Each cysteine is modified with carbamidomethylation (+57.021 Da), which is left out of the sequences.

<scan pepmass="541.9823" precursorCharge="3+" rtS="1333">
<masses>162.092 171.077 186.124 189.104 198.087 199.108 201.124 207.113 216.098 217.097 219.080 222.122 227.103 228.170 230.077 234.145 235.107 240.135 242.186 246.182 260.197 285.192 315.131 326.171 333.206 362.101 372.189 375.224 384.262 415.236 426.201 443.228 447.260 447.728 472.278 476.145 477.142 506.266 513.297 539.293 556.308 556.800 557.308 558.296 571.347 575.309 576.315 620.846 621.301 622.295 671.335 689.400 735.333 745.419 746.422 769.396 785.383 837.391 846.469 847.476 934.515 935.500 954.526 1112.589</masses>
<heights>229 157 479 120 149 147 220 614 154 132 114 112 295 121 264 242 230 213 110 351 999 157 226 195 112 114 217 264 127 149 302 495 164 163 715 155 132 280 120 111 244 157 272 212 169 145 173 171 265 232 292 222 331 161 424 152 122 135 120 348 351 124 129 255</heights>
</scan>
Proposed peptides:
1. GKVVKPDETVVPEVK (99%)
PTMs: none
Molecular formula: C73H126N18O23
Mass error: +0.5 ppm
Intensity explained: 22%
Backbone bonds with an ion: 9 of 14
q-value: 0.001
Residues whose order the peaks leave open: G1-K2, P6-T9, V14-K15
Fragment ions:
472.28 → y4
186.12 → b2
246.18 → y2
375.22 → y3
1112.59 → y10
326.17 → internal-VPE
620.85 → y11++
571.35 → y5
285.19 → b3
556.80 → y10++
954.53 → b9
384.26 → b4
228.17 → y2-H2O

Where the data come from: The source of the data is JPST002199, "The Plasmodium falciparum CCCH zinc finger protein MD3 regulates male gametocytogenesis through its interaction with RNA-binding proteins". The sample: organism: Plasmodium falciparum. Enzymatic digestion was performed using trypsin. Precursor fragmentation: HCD.